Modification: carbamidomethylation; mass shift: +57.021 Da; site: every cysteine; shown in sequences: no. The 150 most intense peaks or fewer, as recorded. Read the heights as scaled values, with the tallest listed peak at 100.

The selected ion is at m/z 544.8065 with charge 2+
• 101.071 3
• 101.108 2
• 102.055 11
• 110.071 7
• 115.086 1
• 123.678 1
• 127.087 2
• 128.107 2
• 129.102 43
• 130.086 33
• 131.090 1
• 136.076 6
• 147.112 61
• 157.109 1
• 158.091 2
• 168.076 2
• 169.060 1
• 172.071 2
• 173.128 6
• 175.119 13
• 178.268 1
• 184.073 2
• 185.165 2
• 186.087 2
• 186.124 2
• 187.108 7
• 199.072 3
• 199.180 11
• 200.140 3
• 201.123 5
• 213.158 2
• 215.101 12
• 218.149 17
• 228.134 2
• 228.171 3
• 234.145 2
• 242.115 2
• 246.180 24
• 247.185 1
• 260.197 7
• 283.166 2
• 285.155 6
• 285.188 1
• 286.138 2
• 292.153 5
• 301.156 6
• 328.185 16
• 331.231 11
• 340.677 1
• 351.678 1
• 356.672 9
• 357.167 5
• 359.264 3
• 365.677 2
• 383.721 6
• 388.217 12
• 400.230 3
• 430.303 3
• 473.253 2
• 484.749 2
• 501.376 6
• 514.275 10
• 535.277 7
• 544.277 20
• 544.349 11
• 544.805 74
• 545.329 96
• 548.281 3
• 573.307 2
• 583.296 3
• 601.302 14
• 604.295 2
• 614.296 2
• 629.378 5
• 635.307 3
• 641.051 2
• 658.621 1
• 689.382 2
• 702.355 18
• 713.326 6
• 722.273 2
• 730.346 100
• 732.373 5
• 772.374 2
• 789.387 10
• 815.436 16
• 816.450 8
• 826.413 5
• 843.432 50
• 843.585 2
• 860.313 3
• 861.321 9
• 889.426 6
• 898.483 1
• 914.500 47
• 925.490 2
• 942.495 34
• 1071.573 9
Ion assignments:
147.112: y1 +K
246.180: y2 +V
359.264: y3 +L
689.382: y6 +NSE
400.230: b4
514.275: b5 +N
601.302: b6 +S
730.346: b7 +E
365.677: b7++
843.432: b8 +L
942.495: b9 +V
129.102: y1-H2O
130.086: y1-NH3
228.171: y2-H2O
914.500: y9-H2O
583.296: b6-H2O
292.153: b6-H2O++
713.326: b7-NH3
356.672: b7-H2O++
357.167: b7-NH3++
826.413: b8-NH3
573.307: a6
702.355: a7
815.436: a8
544.805: parent++
185.165: int LV-CO
213.158: int LV
101.108: immonium K
102.055: immonium E
131.090: y1-NH3 isotope
247.185: y2 isotope
First choice: RSGVNSELVK
How sure: very high
Precursor mass error: -0.1 ppm; Matched intensity: 59%; Bonds covered: 6 of 9; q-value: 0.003; Organism: Homo sapiens; Termini: one end was not made by the enzyme

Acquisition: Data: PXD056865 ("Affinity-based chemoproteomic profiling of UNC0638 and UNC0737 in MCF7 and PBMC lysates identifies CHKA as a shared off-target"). Organism(s): Homo sapiens. Experimental condition: strain: peripheral blood mononuclear cells; material: whole cell lysate; extract: affinity pull-down on immobilised UNC0965 (biotinylated UNC0638). The protein sample was treated with trypsin for digestion. Instrument | Q Exactive. Where isotope peaks gave a fragment's charge, it was converted to its singly charged m/z.